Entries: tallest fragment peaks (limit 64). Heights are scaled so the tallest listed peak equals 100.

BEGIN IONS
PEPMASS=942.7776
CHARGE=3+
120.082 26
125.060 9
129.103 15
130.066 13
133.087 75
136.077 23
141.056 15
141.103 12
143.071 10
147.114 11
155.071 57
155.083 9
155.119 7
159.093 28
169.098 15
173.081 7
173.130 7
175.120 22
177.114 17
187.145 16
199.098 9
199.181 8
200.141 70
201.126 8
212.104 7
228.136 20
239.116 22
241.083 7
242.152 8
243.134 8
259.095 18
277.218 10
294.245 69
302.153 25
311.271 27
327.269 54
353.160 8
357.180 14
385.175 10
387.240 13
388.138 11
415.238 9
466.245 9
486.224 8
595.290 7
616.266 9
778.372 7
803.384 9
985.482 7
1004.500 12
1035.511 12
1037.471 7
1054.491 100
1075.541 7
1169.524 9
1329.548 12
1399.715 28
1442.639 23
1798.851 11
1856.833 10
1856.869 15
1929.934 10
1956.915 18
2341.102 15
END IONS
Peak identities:
175.120  y1 +R
616.266  y5
1054.491  y9
1169.524  y10 +D
1329.548  y11 +C(cam)
1442.639  y12 +L
778.372  y13^2 +I
1856.869  y16 +PGF
985.482  y17^2 +L
2341.102  y20 +EEI
228.136  b2 +(cam)-GI
357.180  b3 +E
486.224  b4 +E
302.153  y3-NH3
1037.471  y9-NH3
200.141  a2
388.138  EEE internal
415.238  LPGF internal
120.082  imm(F)
Sequence: (cam)-GIEEEEILPGFILC(cam)DPNNLC(cam)HSGR
Assignment confidence: fair

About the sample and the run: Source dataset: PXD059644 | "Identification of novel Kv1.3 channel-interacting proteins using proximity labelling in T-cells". Sample origin: Homo sapiens. Sample conditions: strain: Jurkat clone E6-1; material: cells; medium: RPMI-1640 with 10% FBS. Proteolysis was carried out with trypsin. Acquisition was done on Q Exactive. These are deconvoluted peaks, so an ion of higher charge, the precursor included, can appear at its 1+ m/z.